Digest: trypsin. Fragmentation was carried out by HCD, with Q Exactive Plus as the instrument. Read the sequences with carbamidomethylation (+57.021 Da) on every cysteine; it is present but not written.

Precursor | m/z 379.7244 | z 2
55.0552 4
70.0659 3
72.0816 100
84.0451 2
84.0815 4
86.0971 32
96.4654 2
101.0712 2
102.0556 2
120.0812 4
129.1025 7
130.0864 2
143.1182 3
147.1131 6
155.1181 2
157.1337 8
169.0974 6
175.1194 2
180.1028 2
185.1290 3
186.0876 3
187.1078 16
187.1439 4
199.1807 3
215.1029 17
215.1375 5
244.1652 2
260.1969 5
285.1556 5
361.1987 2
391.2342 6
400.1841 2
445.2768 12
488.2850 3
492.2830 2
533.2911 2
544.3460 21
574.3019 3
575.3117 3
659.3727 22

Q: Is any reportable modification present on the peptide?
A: Nope.

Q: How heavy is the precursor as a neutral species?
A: 757.434 Da, found by subtracting 1.00728 from the m/z and multiplying the difference by 2.

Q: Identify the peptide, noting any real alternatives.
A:
- VDVGQIK (99%)

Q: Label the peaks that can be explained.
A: 72.0816 is Imm-V; 86.0971 is Imm-L/I; 659.3727 is y6; 544.3460 is y5; 215.1029 is b2; 187.1078 is a2; 445.2768 is y4; 129.1025 is y1-H2O; 147.1131 is y1; 260.1969 is y2; 285.1556 is internal VGQ; 84.0815 is Imm-K-NH3; 186.0876 is internal GQ; 400.1841 is internal DVGQ; 130.0864 is y1-NH3; 101.0712 is Imm-Q; 84.0451 is Imm-Q-NH3

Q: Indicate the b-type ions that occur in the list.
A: b2.

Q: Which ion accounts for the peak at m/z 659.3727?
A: The peak at m/z 659.3727 comes from y6, that is, the last 6 residues (DVGQIK), charge 1+.

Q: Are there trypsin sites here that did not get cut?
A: None were missed.